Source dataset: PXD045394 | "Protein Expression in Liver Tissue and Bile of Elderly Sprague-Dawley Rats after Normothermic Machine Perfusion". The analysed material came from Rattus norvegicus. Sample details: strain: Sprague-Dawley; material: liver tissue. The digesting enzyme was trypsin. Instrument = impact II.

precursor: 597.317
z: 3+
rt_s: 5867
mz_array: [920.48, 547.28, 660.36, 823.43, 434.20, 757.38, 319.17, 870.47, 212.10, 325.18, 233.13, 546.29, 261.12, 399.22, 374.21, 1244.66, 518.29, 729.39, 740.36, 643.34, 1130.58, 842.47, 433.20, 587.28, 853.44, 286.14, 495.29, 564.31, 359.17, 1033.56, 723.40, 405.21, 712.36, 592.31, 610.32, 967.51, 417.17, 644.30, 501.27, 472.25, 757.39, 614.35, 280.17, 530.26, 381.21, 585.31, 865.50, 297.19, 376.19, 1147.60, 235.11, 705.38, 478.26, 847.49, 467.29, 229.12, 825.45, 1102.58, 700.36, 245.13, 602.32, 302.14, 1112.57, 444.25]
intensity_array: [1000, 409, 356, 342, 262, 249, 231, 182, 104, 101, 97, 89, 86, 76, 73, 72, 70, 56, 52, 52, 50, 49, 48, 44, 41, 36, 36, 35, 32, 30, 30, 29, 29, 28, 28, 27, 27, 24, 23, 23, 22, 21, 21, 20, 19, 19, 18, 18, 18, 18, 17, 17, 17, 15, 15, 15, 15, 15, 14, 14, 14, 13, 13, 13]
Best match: LGLDFPNLPYLIDGSR (confident, 99%)
Mods: none | Chemical formula: C83H128N20O24 | Calculated mass: 1788.9410 Da | Intensity explained: 84% | Backbone bonds with an ion: 10 of 15 | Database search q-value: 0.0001
Fragment matches: 920.48 is y8, 547.28 is y5, 660.36 is y6, 823.43 is y7, 434.20 is y4, 319.17 is y3, 870.47 is b8, 212.10 is PN internal, 325.18 is PNL internal, 233.13 is PY-CO internal, 546.29 is b5, 261.12 is PY internal, 399.22 is b4, 374.21 is LPY internal, 1244.66 is y11, 518.29 is a5, 729.39 is a7, 740.36 is b7-NH3, 643.34 is b6, 1130.58 is b10, 842.47 is a8, 433.20 is GLDF internal, 853.44 is b8-NH3, 286.14 is GLD internal, 359.17 is FPN internal, 1033.56 is y9, 967.51 is b9, 417.17 is y4-NH3, 472.25 is FPNL internal, 757.39 is b7, 381.21 is b4-H2O, 376.19 is LDF internal, 1147.60 is y10, 1102.58 is a10, 245.13 is y2-NH3, 302.14 is y3-NH3, 1112.57 is b10-H2O